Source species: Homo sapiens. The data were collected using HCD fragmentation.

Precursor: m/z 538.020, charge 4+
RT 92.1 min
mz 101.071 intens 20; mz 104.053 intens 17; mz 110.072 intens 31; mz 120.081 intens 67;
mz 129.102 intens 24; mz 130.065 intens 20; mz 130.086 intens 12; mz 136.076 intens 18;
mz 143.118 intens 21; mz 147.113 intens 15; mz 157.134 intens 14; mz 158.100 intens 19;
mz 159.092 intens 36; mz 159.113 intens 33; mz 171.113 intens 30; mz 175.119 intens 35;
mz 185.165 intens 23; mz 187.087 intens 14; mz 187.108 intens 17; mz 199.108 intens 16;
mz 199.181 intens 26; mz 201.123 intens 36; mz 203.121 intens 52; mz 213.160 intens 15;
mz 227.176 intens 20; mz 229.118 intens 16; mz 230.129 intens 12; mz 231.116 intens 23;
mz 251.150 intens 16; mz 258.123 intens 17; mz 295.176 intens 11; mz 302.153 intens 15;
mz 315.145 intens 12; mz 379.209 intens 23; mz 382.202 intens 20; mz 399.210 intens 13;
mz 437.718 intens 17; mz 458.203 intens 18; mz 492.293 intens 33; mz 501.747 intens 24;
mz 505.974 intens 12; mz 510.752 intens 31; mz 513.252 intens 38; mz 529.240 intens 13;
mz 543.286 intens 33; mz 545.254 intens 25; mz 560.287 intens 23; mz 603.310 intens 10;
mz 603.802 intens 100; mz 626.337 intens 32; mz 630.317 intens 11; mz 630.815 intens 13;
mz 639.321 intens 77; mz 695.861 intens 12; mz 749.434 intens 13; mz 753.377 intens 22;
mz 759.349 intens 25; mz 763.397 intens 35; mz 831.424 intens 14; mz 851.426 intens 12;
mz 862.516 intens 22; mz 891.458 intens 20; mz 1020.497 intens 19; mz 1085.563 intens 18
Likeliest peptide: MVAWGVDLASVEQHINSHR
Reliability: 0.99
Also possible: -
Mods: none
Calculated mass: 2148.0535 Da
Cleavages seen: 16 of 18
Source protein: Desmoplakin (DSP, P15924)
Protein positions: 204-222
Precursor neutral mass: 2148.051 Da
Annotation: 175.119 y1; 399.210 y3; 513.252 y4; 626.337 y5; 763.397 y6; 382.202 y6^2+; 891.458 y7; 1020.497 y8; 510.752 y8^2+; 560.287 y9^2+; 603.802 y10^2+; 639.321 y11^2+; 695.861 y12^2+; 753.377 y13^2+; 831.424 y15^2+; 231.116 b2; 302.153 b3; 545.254 b5; 759.349 b7; 437.718 y7-NH3^2+; 501.747 y8-H2O^2+; 630.317 y11-H2O^2+; 203.121 a2; 143.118 int. VA-CO; 159.113 int. SV-CO; 171.113 int. VA; 187.108 int. SV; 201.123 int. DL-CO; 229.118 int. DL; 230.129 int. AW-CO; 251.150 int. HI; 258.123 int. AW; 315.145 int. AWG; 379.209 int. QHI; 458.203 int. WGVD; 101.071 Q immonium; 104.053 M immonium; 110.072 H immonium; 159.092 W immonium; 630.815 y11-H2O^2+ isotope